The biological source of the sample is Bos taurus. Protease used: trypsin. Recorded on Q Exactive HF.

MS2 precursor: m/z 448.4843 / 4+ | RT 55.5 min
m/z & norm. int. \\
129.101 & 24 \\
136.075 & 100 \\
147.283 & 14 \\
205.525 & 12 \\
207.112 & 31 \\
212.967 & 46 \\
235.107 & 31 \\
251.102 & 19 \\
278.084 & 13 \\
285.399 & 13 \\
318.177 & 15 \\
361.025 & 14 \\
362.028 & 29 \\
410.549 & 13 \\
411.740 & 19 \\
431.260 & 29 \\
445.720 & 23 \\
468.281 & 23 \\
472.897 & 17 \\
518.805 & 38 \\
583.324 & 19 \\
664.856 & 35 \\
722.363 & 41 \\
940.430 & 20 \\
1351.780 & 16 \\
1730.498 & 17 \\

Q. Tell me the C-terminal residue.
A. Arginine, symbol R.

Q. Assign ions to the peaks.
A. 411.740 (y7++) | 468.281 (y8++) | 518.805 (y9++) | 583.324 (y10++) | 664.856 (y11++) | 722.363 (y12++) | 235.107 (b2) | 207.112 (a2) | 136.075 (imm Y)

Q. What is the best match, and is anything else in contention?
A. YALDYETLIRPHSGR, very high

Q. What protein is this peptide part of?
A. Small ribosomal subunit protein mS34 (MRPS34, P82929), residues 34 to 48.

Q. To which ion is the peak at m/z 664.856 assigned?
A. The ion at m/z 664.856 is y11++, corresponding to the last 11 residues (YETLIRPHSGR), charge 2+.